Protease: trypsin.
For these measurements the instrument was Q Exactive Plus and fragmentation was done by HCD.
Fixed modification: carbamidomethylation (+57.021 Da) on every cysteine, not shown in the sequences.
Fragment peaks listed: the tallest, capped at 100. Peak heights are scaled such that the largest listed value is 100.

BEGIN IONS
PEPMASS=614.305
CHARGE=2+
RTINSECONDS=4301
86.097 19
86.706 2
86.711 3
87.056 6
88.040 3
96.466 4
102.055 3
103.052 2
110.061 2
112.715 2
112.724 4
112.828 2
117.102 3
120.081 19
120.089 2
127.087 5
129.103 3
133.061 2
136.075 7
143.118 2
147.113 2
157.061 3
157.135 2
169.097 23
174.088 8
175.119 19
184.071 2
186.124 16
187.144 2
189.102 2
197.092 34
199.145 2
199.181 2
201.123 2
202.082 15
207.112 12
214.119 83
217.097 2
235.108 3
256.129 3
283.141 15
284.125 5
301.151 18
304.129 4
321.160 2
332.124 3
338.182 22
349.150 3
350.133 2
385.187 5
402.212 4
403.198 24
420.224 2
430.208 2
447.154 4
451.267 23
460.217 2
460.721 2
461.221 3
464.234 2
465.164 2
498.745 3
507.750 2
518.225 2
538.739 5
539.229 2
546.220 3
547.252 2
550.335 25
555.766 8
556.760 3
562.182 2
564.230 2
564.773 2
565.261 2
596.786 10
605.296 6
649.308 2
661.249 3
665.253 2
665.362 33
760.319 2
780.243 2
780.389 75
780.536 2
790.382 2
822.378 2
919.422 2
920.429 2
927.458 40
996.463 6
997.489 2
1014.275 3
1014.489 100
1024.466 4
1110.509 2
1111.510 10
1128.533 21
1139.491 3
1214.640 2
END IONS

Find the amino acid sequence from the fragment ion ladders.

The precursor ion (m/z 614.305, charge 2+) has a neutral mass of 1226.595 Da.

y series, C-terminal end first, starting from the mass of water plus a proton (19.018):
y1 175.119: +156.101 = R
y2 338.182: +163.063 = Y
y3 451.267: +113.085 = L/I
y4 550.335: +99.068 = V
y5 665.362: +115.027 = D
y6 780.389: +115.027 = D
y7 927.458: +147.069 = F
y8 1014.489: +87.031 = S
y9 1128.533: +114.044 = N
MH+ exceeds the last y ion by 99.07, corresponding to V

We read the b series from the N-terminus, starting from a proton (1.007):
b2 214.119: +213.112 = a gap that fits G + R, or N + V (order open)
b3 301.151: +87.032 = S

The spectrum matches VNSFDDVIYR, whose calculated mass is 1226.593 Da. The mass differences alone cannot distinguish L from I.

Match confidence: 99%
Explained peaks: 86.10: imm. L/I, 87.06: imm. N, 88.04: imm. D, 120.08: imm. F, 136.08: imm. Y, 174.09: internal NS-CO, 175.12: y1+, 184.07: internal NS-H2O, 186.12: a2+, 197.09: b2-NH3+, 202.08: internal NS, 207.11: internal SF-CO, 214.12: b2+, 217.10: internal SF-H2O, 235.11: internal SF, 283.14: b3-H2O+, 284.13: b3-NH3+, 301.15: b3+, 332.12: internal SFD-H2O, 338.18: y2+, 349.15: internal NSF, 350.13: internal SFD, 430.21: b4-H2O+, 451.27: y3+, 464.23: y7++, 465.16: internal SFDD, 498.75: y8-H2O++, 507.75: y8++, 546.22: b5-NH3+, 550.34: y4+, 555.77: y9-H2O++, 564.77: y9++, 605.30: precursor-H2O++, 661.25: b6-NH3+, 665.36: y5+, 760.32: b7-NH3+, 780.39: y6+, 927.46: y7+, 1014.49: y8+, 1111.51: y9-NH3+, 1128.53: y9+